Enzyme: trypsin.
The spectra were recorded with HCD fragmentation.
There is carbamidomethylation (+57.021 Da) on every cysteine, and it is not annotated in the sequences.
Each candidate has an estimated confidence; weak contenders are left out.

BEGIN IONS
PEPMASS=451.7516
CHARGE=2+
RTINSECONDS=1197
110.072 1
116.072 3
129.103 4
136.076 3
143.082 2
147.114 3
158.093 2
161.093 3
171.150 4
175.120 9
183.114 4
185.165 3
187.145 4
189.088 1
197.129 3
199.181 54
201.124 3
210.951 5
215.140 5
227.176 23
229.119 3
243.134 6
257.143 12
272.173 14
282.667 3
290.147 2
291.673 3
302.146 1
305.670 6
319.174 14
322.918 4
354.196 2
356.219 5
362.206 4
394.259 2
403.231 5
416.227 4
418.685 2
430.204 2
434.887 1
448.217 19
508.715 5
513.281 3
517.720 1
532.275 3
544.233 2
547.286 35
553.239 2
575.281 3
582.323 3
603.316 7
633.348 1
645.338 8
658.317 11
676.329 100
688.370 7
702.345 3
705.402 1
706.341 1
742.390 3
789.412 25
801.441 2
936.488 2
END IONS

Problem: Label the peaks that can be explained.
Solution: 175.120 is y1; 319.174 is y3; 448.217 is y4; 547.286 is y5; 676.329 is y6; 789.412 is y7; 227.176 is b2; 356.219 is b3; 158.093 is y1-NH3; 302.146 is y3-NH3; 430.204 is y4-H2O; 658.317 is y6-H2O; 199.181 is a2; 201.124 is int. EV-CO; 215.140 is int. LE-CO; 229.119 is int. EV; 243.134 is int. LE

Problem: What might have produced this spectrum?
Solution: LLEVQ(deam)GSR, probability 99%

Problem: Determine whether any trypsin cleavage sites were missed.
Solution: Missed sites: 0.

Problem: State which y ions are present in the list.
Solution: y1, y3, y4, y5, y6 and y7.

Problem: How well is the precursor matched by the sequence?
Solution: Calculated m/z 451.7507 implies an error of +1.9 ppm.

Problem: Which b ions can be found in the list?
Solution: b2 and b3.